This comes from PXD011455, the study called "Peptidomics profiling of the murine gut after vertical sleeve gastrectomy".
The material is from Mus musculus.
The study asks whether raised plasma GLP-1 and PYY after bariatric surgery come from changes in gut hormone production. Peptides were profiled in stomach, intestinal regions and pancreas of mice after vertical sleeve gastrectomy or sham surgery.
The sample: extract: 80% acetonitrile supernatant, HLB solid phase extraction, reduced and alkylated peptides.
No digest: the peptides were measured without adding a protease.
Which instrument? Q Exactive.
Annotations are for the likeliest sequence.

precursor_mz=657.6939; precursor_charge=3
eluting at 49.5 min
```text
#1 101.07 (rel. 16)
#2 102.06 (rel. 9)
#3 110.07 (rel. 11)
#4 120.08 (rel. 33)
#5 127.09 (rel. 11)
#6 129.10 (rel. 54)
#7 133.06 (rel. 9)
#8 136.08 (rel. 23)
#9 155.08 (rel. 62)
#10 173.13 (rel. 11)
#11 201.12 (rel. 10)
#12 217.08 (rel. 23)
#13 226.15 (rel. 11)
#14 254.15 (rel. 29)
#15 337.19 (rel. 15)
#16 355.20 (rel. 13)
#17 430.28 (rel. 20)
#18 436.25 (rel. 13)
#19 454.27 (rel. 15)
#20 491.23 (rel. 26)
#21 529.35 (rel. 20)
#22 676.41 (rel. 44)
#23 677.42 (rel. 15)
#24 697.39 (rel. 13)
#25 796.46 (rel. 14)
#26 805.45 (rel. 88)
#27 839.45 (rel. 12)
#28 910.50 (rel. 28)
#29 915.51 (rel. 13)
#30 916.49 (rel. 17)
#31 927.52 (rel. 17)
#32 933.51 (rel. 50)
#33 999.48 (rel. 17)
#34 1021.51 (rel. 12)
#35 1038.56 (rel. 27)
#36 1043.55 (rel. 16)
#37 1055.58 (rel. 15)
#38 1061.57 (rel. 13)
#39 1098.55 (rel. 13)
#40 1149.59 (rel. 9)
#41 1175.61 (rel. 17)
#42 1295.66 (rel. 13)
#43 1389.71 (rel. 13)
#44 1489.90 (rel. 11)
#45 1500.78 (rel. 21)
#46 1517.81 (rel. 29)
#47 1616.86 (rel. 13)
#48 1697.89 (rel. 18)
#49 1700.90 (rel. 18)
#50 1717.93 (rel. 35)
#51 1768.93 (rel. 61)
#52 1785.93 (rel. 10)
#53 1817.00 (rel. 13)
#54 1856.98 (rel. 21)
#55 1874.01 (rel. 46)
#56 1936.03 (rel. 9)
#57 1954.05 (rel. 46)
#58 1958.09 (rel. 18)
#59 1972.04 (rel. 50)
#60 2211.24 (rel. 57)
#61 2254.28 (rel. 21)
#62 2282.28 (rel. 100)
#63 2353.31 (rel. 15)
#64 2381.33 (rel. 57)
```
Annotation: {"y7": 805.45, "b2": 155.08, "b16": 1768.93, "y8": 933.51, "y17": 1874.01, "y6": 676.41, "y15": 1717.93, "Imm-F": 120.08, "b3": 254.15, "y13": 1517.81, "b9": 910.50, "b10": 1038.56, "y17-NH3": 1856.98, "y13-NH3": 1500.78, "y5": 529.35, "y4": 430.28, "y15-NH3": 1700.90, "b15": 1697.89, "y10": 1175.61, "y8-NH3": 916.49, "b5": 454.27, "b4-H2O": 337.19, "b8": 796.46, "y8-H2O": 915.51, "b12": 1295.66, "b5-H2O": 436.25, "y12": 1389.71, "b7": 697.39, "y9": 1061.57, "y14": 1616.86, "b4": 355.20, "y16": 1817.00, "VT-CO internal": 173.13, "a3": 226.15, "a2": 127.09, "VT internal": 201.12, "Imm-E": 102.06, "b11-NH3": 1149.59}
Peptide matches: {"PGVTVKDVNQQEFVRALA": "very high"}
Modified residues: none; Molecular formula: C87H143N25O27; Monoisotopic mass: 1970.0585 Da; Mass error: +0.7 ppm; Matched intensity: 57%; Bond coverage: 16 of 17; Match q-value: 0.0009; Protein match: Small ribosomal subunit protein eS19 (Rps19, Q9CZX8); Species: Mus musculus; Neutral mass: 1970.060 Da